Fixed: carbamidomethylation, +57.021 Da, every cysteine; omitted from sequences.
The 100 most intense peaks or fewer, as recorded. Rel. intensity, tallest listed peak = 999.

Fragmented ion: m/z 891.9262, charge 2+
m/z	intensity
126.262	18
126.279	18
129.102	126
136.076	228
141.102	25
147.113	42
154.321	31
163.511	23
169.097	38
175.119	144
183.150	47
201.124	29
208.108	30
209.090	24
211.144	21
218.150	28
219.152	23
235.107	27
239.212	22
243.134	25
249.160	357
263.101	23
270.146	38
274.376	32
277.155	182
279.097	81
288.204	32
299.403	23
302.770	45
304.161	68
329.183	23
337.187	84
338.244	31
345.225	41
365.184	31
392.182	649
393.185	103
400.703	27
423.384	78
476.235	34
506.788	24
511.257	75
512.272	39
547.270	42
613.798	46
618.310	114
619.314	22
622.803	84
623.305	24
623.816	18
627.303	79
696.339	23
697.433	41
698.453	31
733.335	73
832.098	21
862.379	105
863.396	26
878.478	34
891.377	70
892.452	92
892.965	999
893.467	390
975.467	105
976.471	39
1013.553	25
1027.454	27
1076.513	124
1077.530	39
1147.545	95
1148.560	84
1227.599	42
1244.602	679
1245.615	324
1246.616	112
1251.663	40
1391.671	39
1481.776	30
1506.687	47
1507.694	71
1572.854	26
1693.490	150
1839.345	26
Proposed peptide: IYDFPATLEDAAEEAK [almost certain]
Mods: none; Molecular formula: C80H119N17O29; Share of listed intensity explained: 58%; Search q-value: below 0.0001; Protein match: Protein peanut (pnut, P40797); Location: 315-330
Peak annotations: 129.102: y1-H2O, 136.076: imm Y, 141.102: internal PA-CO, 147.113: y1, 169.097: internal PA, 201.124: y2-NH3, 218.150: y2, 235.107: internal DF-CO, 243.134: internal LE, 249.160: a2, 263.101: internal DF, 270.146: internal PAT, 277.155: b2, 279.097: internal YD, 329.183: y3-H2O, 392.182: b3, 393.185: b3+i, 476.235: y4, 512.272: internal PATLE, 547.270: y5, 613.798: y12-H2O²⁺, 618.310: y6, 619.314: y6+i, 622.803: y12²⁺, 623.305: y12²⁺+i, 627.303: internal PATLED, 696.339: y13²⁺, 733.335: y7, 862.379: y8, 975.467: y9, 976.471: y9+i, 1076.513: y10, 1147.545: y11, 1244.602: y12, 1245.615: y12+i, 1246.616: y12+2i, 1391.671: y13, 1506.687: y14, 1507.694: y14+i

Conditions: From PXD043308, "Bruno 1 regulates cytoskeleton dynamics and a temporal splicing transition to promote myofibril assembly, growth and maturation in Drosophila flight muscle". Sample source (organism): Drosophila melanogaster. Sample conditions: material: flight muscle. Enzyme: trypsin. Instrument: Q Exactive HF, HCD.